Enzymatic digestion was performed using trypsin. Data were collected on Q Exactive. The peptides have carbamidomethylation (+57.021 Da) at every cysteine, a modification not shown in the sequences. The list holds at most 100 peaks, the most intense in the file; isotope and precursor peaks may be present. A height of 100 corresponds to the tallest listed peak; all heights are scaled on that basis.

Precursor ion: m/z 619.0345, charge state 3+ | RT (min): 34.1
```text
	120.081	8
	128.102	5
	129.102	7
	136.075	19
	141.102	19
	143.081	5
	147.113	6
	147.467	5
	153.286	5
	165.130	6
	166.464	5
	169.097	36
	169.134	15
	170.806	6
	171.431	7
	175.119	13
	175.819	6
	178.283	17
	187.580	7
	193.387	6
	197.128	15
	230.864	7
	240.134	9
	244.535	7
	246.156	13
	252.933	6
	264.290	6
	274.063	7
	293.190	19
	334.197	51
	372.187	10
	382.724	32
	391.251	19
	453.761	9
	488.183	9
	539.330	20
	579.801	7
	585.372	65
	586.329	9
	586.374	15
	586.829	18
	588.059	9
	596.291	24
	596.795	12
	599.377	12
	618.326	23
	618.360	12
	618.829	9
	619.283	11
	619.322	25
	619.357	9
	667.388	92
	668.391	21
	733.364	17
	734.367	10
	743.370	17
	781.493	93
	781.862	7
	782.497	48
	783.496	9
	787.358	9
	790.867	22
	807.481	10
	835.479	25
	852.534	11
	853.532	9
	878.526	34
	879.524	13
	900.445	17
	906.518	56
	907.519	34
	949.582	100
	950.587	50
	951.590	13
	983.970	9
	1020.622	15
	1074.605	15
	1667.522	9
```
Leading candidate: RPSVVQPAAPAPVPTIVR
Confidence: near certain, 99%
Precursor mass error: -1.2 ppm
Cleavages seen: 10 of 17
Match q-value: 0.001
Precursor neutral mass: 1854.082 Da
Order not fixed by the main ion series: R1-V5, P14-V17
Peak identities:
| m/z | ion |
|---|---|
| 175.119 | y1 |
| 585.372 | y5 |
| 293.190 | y5++ |
| 781.493 | y7 |
| 391.251 | y7++ |
| 852.534 | y8 |
| 949.582 | y9 |
| 1020.622 | y10 |
| 539.330 | b5 |
| 667.388 | b6 |
| 334.197 | b6++ |
| 382.724 | b7++ |
| 835.479 | b8 |
| 906.518 | b9 |
| 453.761 | b9++ |
| 1074.605 | b11 |
| 586.329 | b12++ |
| 807.481 | a8 |
| 878.526 | a9 |
| 141.102 | internal-PA-CO |
| 143.081 | internal-AA |
| 169.097 | internal-PA |
| 169.134 | internal-PV-CO |
| 197.128 | internal-PV |
| 240.134 | internal-PAA |
| 586.374 | y5 M+1 |
| 668.391 | b6 M+1 |
| 782.497 | y7 M+1 |
| 783.496 | y7 M+2 |
| 853.532 | y8 M+1 |
| 879.524 | a9 M+1 |
| 907.519 | b9 M+1 |
| 950.587 | y9 M+1 |
| 951.590 | y9 M+2 |